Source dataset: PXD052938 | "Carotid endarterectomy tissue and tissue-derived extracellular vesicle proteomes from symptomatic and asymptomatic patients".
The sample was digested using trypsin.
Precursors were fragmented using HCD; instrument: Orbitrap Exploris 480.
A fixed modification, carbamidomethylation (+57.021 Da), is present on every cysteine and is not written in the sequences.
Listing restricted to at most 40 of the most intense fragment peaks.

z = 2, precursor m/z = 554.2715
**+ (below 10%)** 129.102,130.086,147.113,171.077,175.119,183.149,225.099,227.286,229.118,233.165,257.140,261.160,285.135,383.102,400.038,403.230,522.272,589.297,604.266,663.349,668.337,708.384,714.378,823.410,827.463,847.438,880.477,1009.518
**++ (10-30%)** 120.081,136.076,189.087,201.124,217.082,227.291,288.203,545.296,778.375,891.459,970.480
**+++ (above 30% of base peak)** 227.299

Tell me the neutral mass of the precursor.
The neutral mass is 1106.528 Da, from (m/z − 1.00728) × 2.

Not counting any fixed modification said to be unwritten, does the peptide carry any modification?
Modified: yes (oxidation on M5).

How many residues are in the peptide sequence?
9 residues.

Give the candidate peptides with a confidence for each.
SELDM(ox)LDIR - 99%

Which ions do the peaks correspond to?
175.119 [y1]; 288.203 [y2]; 403.230 [y3]; 663.349 [y5]; 778.375 [y6]; 891.459 [y7]; 217.082 [b2]; 714.378 [y6-64]; 827.463 [y7-64]; 189.087 [a2]; 522.272 [precursor-64^2]

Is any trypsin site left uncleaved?
No missed sites.

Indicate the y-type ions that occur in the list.
y1, y2, y3, y5, y6 and y7.

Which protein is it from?
Annexin A6 (ANXA6, P08133), residues 282 to 290.

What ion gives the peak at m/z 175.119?
Peak at m/z 175.119, assigned y1: the last residue (R), charge 1+.